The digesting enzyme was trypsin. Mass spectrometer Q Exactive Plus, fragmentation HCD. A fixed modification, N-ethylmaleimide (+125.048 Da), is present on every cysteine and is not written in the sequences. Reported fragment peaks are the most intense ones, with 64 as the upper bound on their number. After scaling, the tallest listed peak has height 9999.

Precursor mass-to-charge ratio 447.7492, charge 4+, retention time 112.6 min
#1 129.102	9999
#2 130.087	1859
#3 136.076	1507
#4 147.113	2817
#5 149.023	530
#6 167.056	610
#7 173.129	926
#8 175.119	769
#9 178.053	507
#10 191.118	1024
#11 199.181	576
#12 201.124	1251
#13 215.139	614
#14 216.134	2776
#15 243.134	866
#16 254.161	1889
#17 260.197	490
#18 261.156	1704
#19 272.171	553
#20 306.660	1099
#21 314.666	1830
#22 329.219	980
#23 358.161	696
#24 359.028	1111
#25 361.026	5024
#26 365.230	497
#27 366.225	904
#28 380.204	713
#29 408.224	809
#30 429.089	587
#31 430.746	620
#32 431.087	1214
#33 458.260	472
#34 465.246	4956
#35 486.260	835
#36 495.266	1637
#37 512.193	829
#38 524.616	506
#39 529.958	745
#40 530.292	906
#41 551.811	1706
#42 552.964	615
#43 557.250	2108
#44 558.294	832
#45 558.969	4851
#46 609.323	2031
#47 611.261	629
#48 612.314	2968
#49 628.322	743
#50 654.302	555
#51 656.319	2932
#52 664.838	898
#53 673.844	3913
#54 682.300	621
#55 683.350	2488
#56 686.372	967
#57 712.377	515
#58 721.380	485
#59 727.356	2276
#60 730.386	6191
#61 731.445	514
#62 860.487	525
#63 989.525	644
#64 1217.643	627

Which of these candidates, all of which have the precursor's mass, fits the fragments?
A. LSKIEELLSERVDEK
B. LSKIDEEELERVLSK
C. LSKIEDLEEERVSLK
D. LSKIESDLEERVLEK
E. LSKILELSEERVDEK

C, sequence LSKIEDLEEERVSLK. Matched b and y ions stand at 9 for A, 12 for B, 19 for C, 9 for D and 7 for E.

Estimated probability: 99%
Peak identities:
- y1-H2O, 129.102
- y1-NH3, 130.087
- y1, 147.113
- a2, 173.129
- b2, 201.124
- y4-NH3 2+, 215.139
- y2, 260.197
- b3, 329.219
- int IED, 358.161
- y6 2+, 366.225
- y7 2+, 430.746
- int SKIE, 458.260
- y8-H2O 2+, 486.260
- y8 2+, 495.266
- y13 3+, 529.958
- y13 3+ M+1, 530.292
- y9 2+, 551.811
- y14 3+, 558.969
- y10 2+, 609.323
- y11-H2O 2+, 664.838
- y11 2+, 673.844
- b6, 686.372
- b12-H2O 2+, 712.377
- b12 2+, 721.380
- y12 2+, 730.386
- y6, 731.445
- y7, 860.487
- y8, 989.525
- y10, 1217.643